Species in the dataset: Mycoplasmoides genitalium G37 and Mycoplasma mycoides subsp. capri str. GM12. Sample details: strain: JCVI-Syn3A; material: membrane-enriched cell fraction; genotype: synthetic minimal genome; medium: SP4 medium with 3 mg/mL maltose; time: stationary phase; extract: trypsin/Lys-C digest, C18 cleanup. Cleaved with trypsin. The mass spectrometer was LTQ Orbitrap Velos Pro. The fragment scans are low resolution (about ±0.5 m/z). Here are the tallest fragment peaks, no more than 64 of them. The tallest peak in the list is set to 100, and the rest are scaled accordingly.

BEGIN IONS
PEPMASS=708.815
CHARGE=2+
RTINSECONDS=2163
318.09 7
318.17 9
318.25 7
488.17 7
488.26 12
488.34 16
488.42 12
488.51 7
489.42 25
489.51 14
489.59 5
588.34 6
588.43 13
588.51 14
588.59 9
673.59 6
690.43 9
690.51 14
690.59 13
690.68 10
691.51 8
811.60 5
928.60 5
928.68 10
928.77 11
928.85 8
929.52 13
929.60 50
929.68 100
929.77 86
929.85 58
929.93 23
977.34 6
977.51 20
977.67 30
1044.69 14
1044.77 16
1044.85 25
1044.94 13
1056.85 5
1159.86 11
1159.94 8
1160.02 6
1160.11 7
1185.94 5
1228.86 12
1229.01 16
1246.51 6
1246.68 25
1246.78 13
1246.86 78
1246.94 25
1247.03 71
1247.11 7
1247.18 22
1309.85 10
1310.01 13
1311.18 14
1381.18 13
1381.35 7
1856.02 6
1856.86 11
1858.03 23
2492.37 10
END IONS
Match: AVSDDPEDVQEGR - very likely
Modifications: none; Theoretical neutral mass: 1415.6165 Da; Intensity explained: 27%; Backbone bonds with an ion: 9 of 12; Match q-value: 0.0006; Measured neutral mass: 1415.615 Da; Order not fixed by the main ion series: P6-D8, G12-R13
Fragment assignments: b5 at 488.34, y4 at 489.42, y5 at 588.51, y12²⁺ at 673.59, b8-H2O at 811.60, b9 at 928.77, y8 at 929.68, y9 at 1044.85, b10 at 1056.85, y10 at 1159.86, b11 at 1185.94, y11-H2O at 1228.86, y11 at 1246.86